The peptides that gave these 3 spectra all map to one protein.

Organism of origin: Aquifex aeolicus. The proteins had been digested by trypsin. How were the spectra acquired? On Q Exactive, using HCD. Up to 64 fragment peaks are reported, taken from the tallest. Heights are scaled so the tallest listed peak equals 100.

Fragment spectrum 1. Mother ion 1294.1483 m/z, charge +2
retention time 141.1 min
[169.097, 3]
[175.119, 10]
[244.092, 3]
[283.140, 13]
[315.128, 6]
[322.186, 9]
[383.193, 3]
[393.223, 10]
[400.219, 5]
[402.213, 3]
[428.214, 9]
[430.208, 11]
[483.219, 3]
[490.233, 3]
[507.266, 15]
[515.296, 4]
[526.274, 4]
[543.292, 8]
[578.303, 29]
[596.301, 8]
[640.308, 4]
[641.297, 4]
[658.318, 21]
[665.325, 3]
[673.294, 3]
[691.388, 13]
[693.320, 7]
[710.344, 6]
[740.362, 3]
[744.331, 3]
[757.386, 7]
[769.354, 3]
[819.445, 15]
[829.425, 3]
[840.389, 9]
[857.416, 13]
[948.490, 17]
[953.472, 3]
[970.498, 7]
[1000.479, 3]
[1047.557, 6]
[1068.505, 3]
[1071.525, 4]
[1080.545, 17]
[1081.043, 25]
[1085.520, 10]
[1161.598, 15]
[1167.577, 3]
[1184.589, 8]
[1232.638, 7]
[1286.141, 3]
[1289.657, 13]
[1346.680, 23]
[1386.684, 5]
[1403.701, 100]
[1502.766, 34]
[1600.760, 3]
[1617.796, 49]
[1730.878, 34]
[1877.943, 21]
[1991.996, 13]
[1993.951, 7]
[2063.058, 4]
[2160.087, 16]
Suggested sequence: LAGGEPANFLDVGGGANVEQIANAFR
Confidence in the match: 0.99
Labelled peaks: {"175.119": "y1", "322.186": "y2", "393.223": "y3", "507.266": "y4", "578.303": "y5", "691.388": "y6", "819.445": "y7", "948.490": "y8", "1047.557": "y9", "1161.598": "y10", "1232.638": "y11", "1289.657": "y12", "1346.680": "y13", "1403.701": "y14", "1502.766": "y15", "1617.796": "y16", "1730.878": "y17", "1877.943": "y18", "1991.996": "y19", "2160.087": "y21", "1080.545": "y21 2+", "428.214": "b5", "596.301": "b7", "710.344": "b8", "857.416": "b9", "970.498": "b10", "1085.520": "b11", "1184.589": "b12", "665.325": "y13-NH3 2+", "1386.684": "y14-NH3", "1600.760": "y16-NH3", "693.320": "b8-NH3", "840.389": "b9-NH3", "953.472": "b10-NH3", "1068.505": "b11-NH3", "1167.577": "b12-NH3", "400.219": "a5", "829.425": "a9", "169.097": "int. PA", "244.092": "int. GGE", "283.140": "int. PAN", "315.128": "int. AGGE", "430.208": "int. PANF", "543.292": "int. PANFL", "658.318": "int. PANFLD", "1081.043": "y21 2+ 13C"}

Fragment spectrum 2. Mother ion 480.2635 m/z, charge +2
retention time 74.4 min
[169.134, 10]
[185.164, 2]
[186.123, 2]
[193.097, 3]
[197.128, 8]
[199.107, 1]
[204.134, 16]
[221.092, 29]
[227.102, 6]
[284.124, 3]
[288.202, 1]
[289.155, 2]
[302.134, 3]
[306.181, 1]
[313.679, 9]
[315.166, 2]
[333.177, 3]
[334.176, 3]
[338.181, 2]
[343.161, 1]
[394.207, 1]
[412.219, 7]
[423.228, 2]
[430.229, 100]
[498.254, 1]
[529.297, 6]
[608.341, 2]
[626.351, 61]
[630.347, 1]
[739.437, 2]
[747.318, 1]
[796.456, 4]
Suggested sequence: YGIPVPEGK
Confidence in the match: 0.99
Labelled peaks: {"204.134": "y2", "333.177": "y3", "430.229": "y4", "529.297": "y5", "626.351": "y6", "313.679": "y6 2+", "739.437": "y7", "796.456": "y8", "221.092": "b2", "334.176": "b3", "186.123": "y2-H2O", "315.166": "y3-H2O", "412.219": "y4-H2O", "608.341": "y6-H2O", "193.097": "a2", "306.181": "a3", "169.134": "int. PV-CO", "197.128": "int. PV", "199.107": "int. PE-CO", "227.102": "int. PE", "284.124": "int. PEG"}

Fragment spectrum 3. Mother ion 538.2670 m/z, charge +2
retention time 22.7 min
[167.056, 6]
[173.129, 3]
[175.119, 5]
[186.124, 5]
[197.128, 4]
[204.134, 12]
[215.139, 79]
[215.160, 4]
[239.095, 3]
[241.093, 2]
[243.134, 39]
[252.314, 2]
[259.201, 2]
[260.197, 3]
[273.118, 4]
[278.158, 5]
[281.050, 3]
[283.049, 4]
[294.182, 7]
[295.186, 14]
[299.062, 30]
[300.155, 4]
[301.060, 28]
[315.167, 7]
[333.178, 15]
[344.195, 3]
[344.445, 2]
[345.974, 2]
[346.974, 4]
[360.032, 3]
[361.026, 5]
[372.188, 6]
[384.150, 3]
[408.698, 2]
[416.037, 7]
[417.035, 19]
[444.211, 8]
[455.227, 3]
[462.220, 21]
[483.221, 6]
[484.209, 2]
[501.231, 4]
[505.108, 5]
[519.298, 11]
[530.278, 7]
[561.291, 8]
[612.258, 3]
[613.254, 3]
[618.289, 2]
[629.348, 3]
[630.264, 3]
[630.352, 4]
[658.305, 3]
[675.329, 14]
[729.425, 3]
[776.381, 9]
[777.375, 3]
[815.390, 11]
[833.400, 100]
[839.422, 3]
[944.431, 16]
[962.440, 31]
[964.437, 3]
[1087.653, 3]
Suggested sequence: LEGTNVEEGK
Confidence in the match: 0.99
Labelled peaks: {"204.134": "y2", "333.178": "y3", "462.220": "y4", "561.291": "y5", "675.329": "y6", "776.381": "y7", "833.400": "y8", "962.440": "y9", "243.134": "b2", "300.155": "b3", "186.124": "y2-H2O", "315.167": "y3-H2O", "444.211": "y4-H2O", "658.305": "y6-NH3", "815.390": "y8-H2O", "944.431": "y9-H2O", "215.139": "a2", "273.118": "int. GTN", "372.188": "int. GTNV"}

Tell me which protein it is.
Succinate--CoA ligase [ADP-forming] subunit beta (sucC, O67546).

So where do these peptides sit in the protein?
YGIPVPEGK (15-23), LAGGEPANFLDVGGGANVEQIANAFR (274-299), LEGTNVEEGK (345-354).

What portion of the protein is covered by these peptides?
Residues covered: 45; residues in the protein: 385; coverage: 12%.